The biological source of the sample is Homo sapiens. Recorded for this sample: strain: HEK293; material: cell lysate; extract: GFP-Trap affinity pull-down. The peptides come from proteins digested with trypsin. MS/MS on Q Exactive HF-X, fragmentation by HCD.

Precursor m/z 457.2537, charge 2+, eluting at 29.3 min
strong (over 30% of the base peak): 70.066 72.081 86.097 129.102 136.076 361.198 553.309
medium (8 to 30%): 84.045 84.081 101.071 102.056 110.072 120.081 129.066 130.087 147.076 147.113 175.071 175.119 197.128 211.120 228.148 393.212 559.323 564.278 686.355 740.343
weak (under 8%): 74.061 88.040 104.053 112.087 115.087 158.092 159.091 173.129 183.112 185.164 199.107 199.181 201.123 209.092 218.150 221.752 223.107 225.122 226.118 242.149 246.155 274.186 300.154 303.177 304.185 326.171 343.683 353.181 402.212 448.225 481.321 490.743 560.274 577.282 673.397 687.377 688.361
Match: ARPLDWR 0.45
Measured neutral mass: 912.493 Da
Ion assignments: imm P at 70.07 | imm L/I at 86.10 | imm D at 88.04 | imm R-NH3 at 112.09 | y1-NH3+ at 158.09 | imm W at 159.09 | y1+ at 175.12 | b2-NH3+ at 211.12 | b2+ at 228.15 | internal PLD at 326.17 | y5++ at 343.68 | y2+ at 361.20 | b5+ at 553.31 | y5+ at 686.36